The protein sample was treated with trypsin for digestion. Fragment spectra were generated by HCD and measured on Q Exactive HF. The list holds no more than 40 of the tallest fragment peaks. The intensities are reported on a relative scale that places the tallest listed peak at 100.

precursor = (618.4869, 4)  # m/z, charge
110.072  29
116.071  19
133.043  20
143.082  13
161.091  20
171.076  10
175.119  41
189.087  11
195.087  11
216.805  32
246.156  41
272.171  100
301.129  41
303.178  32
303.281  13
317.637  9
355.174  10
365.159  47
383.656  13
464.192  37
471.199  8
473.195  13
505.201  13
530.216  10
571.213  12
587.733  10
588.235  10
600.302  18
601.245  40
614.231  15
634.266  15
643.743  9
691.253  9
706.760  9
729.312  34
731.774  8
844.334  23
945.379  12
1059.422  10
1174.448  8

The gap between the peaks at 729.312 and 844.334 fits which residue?
A residue mass of 115.027, that of aspartate (D), matches the observed gap of 115.022.

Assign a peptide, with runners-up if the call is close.
#1 STGHGGHC[Carbamidomethyl]TNC[Carbamidomethyl]QDNTDGAHC[Carbamidomethyl]ER - 99%

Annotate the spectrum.
175.119: y1; 464.192: y3; 601.245: y4; 301.129: y4++; 729.312: y6; 365.159: y6++; 844.334: y7; 945.379: y8; 473.195: y8++; 1059.422: y9; 530.216: y9++; 1174.448: y10; 587.733: y10++; 731.774: y12++; 189.087: b2; 634.266: b7; 317.637: b7++; 505.201: b10++; 706.760: b13++; 171.076: b2-H2O; 161.091: a2; 614.231: prec-NH3++++; 195.087: int GH; 110.072: Imm-H; 133.043: Imm-C(cam); 588.235: y10++ isotope

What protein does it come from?
Laminin subunit gamma-1 (LAMC1, P11047), residues 360 to 381.

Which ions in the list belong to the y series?
y1, y3, y4, y6, y7, y8, y9, y10 and y12.